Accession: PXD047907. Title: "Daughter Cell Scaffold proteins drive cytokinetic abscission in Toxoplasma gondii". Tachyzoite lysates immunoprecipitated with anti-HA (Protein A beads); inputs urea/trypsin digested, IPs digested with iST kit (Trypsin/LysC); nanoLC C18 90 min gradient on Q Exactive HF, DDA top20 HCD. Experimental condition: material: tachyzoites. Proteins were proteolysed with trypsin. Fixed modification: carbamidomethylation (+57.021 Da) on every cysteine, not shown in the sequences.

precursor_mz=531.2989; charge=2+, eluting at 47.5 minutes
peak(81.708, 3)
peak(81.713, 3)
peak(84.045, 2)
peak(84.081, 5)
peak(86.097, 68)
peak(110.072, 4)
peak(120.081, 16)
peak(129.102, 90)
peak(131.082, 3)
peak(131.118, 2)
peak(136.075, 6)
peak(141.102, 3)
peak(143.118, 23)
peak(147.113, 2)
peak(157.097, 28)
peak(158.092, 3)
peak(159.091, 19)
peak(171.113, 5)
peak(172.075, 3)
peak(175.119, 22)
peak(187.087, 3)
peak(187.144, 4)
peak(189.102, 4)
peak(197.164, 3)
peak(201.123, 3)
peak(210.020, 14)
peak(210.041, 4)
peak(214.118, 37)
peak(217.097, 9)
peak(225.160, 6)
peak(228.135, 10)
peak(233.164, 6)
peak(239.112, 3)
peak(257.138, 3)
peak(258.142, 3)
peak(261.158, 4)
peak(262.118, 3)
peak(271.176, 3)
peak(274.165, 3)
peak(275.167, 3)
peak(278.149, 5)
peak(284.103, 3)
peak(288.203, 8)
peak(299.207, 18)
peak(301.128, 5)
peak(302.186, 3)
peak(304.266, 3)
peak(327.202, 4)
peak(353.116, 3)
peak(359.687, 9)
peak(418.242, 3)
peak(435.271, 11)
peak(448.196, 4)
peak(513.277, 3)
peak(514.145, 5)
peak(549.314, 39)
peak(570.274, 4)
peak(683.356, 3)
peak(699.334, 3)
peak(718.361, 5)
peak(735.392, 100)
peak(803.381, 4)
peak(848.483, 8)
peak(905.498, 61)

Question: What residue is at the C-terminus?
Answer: R (arginine).

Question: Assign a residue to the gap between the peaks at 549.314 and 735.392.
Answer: The spacing comes out at 186.078. That corresponds to tryptophan (W), residue mass 186.079.

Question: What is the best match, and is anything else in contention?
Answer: GVGLWNFIR
Reliability: 99%

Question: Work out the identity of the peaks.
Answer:
86.10 → imm L/I
120.08 → imm F
129.10 → a(2)
143.12 → internal GL-CO
157.10 → b(2)
158.09 → y(1)-NH3
159.09 → imm W
171.11 → internal GL
175.12 → y(1)
214.12 → b(3)
233.16 → internal FI-CO
261.16 → internal FI
262.12 → internal NF
271.18 → y(2)-NH3
288.20 → y(2)
299.21 → a(4)
301.13 → internal WN
327.20 → b(4)
359.69 → y(5)-NH3²⁺
418.24 → y(3)-NH3
435.27 → y(3)
448.20 → internal WNF
513.28 → b(5)
549.31 → y(4)
718.36 → y(5)-NH3
735.39 → y(5)
848.48 → y(6)
905.50 → y(7)

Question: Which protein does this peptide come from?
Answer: Transmembrane protein (TGGT1_299780, A0A125YGU0), residues 401 to 409.